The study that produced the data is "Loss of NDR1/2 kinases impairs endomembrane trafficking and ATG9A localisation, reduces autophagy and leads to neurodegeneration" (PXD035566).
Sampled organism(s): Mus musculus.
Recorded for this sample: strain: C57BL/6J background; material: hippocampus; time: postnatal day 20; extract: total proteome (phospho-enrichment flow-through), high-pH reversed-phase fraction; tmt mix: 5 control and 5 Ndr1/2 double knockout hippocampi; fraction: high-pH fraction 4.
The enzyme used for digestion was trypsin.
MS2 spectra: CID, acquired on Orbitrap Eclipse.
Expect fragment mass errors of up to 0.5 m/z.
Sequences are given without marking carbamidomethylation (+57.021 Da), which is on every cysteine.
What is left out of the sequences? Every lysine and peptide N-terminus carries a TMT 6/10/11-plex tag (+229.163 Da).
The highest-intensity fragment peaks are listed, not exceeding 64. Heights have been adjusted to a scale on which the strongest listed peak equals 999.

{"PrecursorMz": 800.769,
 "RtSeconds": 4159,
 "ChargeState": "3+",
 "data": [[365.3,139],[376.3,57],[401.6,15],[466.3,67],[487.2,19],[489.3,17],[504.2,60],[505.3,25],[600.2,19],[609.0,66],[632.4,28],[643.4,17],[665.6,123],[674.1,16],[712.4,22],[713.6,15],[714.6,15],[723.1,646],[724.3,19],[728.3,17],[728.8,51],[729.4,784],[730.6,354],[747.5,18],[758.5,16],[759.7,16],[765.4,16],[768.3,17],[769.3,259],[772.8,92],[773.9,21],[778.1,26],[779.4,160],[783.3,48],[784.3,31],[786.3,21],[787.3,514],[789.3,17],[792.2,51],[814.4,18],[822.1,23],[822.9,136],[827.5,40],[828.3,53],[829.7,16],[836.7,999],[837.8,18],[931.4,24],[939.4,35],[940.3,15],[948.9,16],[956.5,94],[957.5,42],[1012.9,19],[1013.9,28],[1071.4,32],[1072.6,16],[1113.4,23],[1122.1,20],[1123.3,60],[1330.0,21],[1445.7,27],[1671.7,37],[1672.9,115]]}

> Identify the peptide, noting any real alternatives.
{"LRSSEEGPMLDQVPQQK": "high"}

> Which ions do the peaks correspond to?
836.7 b13 2+
729.4 y4
723.1 b11 2+
787.3 b12 2+
365.3 y4 2+
665.6 b10 2+
956.5 y6
466.3 b6 2+
609.0 b9 2+
504.2 y2
376.3 y1
828.3 y5
957.5 y6 isotope
827.5 b13-H2O 2+
1671.7 b13
939.4 y6-NH3
1071.4 y7
632.4 y3
778.1 b12-H2O 2+
505.3 y2 isotope
931.4 b6
712.4 y4-NH3
940.3 y6-NH3 isotope

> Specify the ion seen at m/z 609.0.
The ion at m/z 609.0 is b9 2+, corresponding to the first 9 residues (LRSSEEGPM), charge 2+.

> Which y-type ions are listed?
y1, y2, y3, y4, y5, y6 and y7.

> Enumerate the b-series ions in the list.
b6, b9, b10, b11, b12 and b13.